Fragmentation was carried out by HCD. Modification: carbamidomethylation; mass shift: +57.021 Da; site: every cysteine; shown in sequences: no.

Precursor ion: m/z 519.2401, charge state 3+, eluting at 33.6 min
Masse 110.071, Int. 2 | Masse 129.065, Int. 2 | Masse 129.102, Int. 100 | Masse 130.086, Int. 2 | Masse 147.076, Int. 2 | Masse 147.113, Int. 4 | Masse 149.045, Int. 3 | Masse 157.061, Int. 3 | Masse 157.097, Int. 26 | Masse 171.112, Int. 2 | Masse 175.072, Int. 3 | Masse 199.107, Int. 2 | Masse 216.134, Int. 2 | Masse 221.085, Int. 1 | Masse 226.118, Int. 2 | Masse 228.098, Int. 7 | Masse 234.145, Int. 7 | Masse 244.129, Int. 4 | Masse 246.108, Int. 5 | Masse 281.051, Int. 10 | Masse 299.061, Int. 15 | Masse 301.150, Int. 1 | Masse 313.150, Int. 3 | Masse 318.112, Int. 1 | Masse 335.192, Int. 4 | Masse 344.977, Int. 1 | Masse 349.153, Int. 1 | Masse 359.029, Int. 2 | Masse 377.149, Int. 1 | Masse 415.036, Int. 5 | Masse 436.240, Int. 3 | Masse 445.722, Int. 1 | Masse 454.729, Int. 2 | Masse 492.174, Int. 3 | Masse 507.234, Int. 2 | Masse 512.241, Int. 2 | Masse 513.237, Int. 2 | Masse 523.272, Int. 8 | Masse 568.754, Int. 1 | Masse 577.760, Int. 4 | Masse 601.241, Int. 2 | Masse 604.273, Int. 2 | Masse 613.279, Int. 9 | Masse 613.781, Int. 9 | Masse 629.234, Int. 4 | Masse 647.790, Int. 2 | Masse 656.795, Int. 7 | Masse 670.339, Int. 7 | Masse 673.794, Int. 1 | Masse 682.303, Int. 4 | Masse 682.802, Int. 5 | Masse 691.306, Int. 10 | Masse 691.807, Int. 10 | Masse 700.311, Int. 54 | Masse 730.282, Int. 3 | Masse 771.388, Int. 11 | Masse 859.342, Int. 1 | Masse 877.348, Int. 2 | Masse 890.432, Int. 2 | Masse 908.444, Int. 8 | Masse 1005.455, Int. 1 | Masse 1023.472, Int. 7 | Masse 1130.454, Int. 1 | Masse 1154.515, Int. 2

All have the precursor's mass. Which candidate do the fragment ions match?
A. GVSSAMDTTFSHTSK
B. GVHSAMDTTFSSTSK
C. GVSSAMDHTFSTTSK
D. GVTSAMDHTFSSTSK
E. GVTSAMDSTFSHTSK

GVSSAMDHTFSTTSK (C).

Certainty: 99%
Fragment ions:
imm H 110.071
a2 129.102
y1-NH3 130.086
internal SS-CO 147.076
y1 147.113
internal SS-H2O 157.061
b2 157.097
internal SS 175.072
a3 216.134
b3-H2O 226.118
internal SSA-H2O 228.098
y2 234.145
b3 244.129
internal SSA 246.108
b4-H2O 313.150
internal AMD 318.112
y3 335.192
internal SSAM 377.149
y4 436.240
y8-H2O++ 445.722
y8++ 454.729
y9++ 512.241
prec-H2O+++ 513.237
y5 523.272
y10-H2O++ 568.754
y10++ 577.760
y11-H2O++ 604.273
y11++ 613.279
y11++ M+1 613.781
y12-H2O++ 647.790
y12++ 656.795
y6 670.339
y13-H2O++ 691.306
y13-H2O++ M+1 691.807
y13++ 700.311
y7 771.388
y8-H2O 890.432
y8 908.444
y9-H2O 1005.455
y9 1023.472
y10 1154.515